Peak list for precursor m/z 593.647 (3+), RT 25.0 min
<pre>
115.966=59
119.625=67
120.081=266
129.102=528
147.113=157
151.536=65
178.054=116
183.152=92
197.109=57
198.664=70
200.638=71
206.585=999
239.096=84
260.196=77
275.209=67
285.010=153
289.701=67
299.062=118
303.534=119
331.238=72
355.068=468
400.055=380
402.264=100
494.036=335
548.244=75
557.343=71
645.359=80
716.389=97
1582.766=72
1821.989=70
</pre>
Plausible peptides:
1) KVFLSNSGTEANEAALK - 0.90
Modified residues: none
Calculated mass: 1777.9210 Da
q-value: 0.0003
Protein match: Ornithine aminotransferase (PF1421, Q8U109)
Protein's organism: Pyrococcus furiosus
Fragment matches: {"120.081": "immonium F", "129.102": "y1-H2O", "147.113": "y1", "260.196": "y2", "331.238": "y3", "402.264": "y4", "557.343": "b5-H2O", "645.359": "y6", "716.389": "y7"}

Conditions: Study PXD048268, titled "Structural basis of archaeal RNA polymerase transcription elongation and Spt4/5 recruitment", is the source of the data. Sample species: Pyrococcus furiosus. Recorded for this sample: strain: HisOnly; material: His-tag affinity eluate from cell lysate; genotype: plasmid expressing 6xHis-tag only; treatment: pulldown bait: His-tag only (control); time: 12 hours growth; medium: half-strength SME with yeast extract, peptone, pyruvate; setting: 95 °C, anaerobic. Proteins were subjected to digestion with trypsin. What were the spectra measured on? Q Exactive HF.